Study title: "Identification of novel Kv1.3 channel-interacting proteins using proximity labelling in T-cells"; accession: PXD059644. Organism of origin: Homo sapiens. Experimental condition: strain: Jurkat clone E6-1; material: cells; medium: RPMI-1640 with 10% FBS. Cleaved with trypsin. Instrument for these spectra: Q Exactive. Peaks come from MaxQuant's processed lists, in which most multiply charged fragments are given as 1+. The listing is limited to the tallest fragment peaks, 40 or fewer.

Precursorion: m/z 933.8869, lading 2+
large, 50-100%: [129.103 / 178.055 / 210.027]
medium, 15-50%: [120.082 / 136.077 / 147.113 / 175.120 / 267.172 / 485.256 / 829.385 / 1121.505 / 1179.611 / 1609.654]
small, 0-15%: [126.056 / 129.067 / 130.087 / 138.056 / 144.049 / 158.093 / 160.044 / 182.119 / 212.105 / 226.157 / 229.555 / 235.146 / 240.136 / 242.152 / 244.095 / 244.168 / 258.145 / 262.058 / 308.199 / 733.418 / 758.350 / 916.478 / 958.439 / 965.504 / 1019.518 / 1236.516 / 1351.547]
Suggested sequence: KEEEDDYEAASDFYR
Probability correct: 99%
PTMs: none
Calculated monoisotopic mass: 1865.7592 Da
Backbone bonds with an ion: 9 of 14
Taxon: Homo sapiens
Neutral mass: 1865.759 Da
Stretches of unproven order: K1-E2, A10-D12, F13-Y14
Ion assignments:
- F immonium, 120.082
- Y immonium, 136.077
- y1-NH3, 158.093
- y1, 175.120
- b2-H2O, 240.136
- b2, 258.145
- y3, 485.256
- y6, 758.350
- y7, 829.385
- y8, 958.439
- y9, 1121.505
- y10, 1236.516
- y11, 1351.547
- y13, 1609.654